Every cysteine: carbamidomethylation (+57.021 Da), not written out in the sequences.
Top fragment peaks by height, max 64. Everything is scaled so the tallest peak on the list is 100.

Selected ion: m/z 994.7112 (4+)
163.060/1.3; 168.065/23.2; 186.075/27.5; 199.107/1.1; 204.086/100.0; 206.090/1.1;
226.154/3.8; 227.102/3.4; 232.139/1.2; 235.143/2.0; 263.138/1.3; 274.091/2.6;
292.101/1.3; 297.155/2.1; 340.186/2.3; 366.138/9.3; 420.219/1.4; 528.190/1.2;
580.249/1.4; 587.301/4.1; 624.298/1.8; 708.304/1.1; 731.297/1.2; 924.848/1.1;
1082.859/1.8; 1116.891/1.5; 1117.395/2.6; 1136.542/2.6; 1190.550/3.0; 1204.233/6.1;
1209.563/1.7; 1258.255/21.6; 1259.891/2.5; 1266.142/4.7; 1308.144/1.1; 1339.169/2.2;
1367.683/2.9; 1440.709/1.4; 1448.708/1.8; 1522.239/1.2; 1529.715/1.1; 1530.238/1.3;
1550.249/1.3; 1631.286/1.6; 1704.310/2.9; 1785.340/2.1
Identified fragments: no ion series assigned
Leading candidate: no peptide assigned

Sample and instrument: Enzyme used for proteolysis: trypsin. Frag. method: HCD.